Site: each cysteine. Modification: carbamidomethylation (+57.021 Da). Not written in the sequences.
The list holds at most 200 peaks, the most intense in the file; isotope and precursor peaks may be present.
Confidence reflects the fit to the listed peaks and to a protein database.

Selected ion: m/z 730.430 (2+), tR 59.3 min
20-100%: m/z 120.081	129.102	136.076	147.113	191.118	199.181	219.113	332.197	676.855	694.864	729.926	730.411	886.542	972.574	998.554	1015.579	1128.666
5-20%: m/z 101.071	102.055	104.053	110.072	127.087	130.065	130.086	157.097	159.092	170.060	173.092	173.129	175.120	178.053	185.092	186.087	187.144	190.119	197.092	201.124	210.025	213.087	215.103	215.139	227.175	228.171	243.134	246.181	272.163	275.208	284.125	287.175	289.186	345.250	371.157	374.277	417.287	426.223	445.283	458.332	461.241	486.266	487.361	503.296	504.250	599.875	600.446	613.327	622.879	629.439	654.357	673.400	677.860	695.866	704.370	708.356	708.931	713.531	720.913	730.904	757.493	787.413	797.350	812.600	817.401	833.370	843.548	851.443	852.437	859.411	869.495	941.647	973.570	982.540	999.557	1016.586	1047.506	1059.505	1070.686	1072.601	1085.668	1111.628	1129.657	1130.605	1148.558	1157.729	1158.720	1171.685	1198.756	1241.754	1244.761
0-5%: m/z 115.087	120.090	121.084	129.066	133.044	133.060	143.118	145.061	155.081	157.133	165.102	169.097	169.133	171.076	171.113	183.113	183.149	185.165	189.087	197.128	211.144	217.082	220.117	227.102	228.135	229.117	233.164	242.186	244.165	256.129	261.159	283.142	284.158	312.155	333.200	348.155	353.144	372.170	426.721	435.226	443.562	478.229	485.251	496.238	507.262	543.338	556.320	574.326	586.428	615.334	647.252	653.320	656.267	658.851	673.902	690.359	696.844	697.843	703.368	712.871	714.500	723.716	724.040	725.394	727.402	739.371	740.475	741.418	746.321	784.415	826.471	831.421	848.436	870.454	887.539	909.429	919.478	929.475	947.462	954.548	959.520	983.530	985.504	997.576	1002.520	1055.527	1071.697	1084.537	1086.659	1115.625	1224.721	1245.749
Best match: AFLIEEQK[+43.0058]IVVK
ID confidence: 90%
Next best: nothing close
Calculated monoisotopic mass: 1458.8446 Da
Protein match: Large ribosomal subunit protein eL34 (RPL34, P49207)
Residues: 94-105
Measured neutral mass: 1458.845 Da
Order not shown by the fragments: A1-F2
Peaks accounted for:
* 101.071 = Imm-Q
* 102.055 = Imm-E
* 120.081 = Imm-F
* 121.084 = Imm-F 13C
* 129.102 = y1-H2O
* 130.086 = y1-NH3
* 147.113 = y1
* 191.118 = a2
* 199.181 = int LI-CO
* 215.139 = int IE-CO
* 219.113 = b2
* 220.117 = b2 13C
* 227.175 = int LI
* 228.171 = y2-H2O
* 233.164 = int FL-CO
* 243.134 = int IE
* 246.181 = y2
* 261.159 = int FL
* 332.197 = b3
* 333.200 = b3 13C
* 345.250 = y3
* 417.287 = a4
* 445.283 = b4
* 458.332 = y4
* 574.326 = b5
* 629.439 = y5
* 703.368 = b6
* 757.493 = y6
* 831.421 = b7
* 886.542 = y7
* 887.539 = y7 13C
* 985.504 = b8-NH3
* 997.576 = y8-H2O
* 998.554 = y8-NH3
* 999.557 = y8-NH3 13C
* 1002.520 = b8
* 1015.579 = y8
* 1016.586 = y8 13C
* 1111.628 = y9-NH3
* 1128.666 = y9
* 1224.721 = y10-NH3
* 1241.754 = y10

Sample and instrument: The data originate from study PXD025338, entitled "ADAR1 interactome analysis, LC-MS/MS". The sample analysed here came from Homo sapiens. Conditions of this sample: strain: HEK-293T; material: cells. Digested with trypsin. The peptide ions were fragmented by HCD; the mass spectrometer was Q Exactive.